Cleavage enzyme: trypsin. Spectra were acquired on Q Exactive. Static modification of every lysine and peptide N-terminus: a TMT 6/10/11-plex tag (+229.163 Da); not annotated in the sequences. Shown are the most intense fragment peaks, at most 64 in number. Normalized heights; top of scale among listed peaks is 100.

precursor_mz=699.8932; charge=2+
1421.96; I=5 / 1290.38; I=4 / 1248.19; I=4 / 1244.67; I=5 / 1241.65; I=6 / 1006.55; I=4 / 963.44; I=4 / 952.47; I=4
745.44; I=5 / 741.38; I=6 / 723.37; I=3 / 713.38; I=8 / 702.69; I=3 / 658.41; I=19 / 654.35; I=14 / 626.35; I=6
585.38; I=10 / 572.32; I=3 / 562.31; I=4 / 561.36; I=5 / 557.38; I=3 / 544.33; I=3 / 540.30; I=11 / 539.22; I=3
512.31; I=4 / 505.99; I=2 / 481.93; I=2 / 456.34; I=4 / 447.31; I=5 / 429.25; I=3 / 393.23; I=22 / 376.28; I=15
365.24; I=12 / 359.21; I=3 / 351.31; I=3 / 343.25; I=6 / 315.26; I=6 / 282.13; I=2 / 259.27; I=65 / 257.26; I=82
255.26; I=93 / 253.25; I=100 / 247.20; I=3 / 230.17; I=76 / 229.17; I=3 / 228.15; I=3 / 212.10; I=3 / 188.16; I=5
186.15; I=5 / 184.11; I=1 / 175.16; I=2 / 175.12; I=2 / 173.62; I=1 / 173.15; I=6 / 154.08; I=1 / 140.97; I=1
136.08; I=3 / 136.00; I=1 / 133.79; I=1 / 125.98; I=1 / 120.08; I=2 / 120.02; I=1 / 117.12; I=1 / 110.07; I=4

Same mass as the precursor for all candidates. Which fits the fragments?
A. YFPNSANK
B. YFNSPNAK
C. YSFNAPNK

The peptide is YFNSPNAK (B). Matched b and y fragment ions: 5 for A, 11 for B and 5 for C.

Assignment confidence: 99%
Peak assignments: 120.08 [Imm-F], 136.08 [Imm-Y], 230.17 [cleaved tag], 365.24 [a1], 376.28 [y1], 393.23 [b1], 447.31 [y2], 512.31 [a2], 540.30 [b2], 544.33 [y3-NH3], 561.36 [y3], 626.35 [a3], 654.35 [b3], 658.41 [y4], 713.38 [a4], 723.37 [b4-H2O], 741.38 [b4], 745.44 [y5], 952.47 [b6], 1006.55 [y7]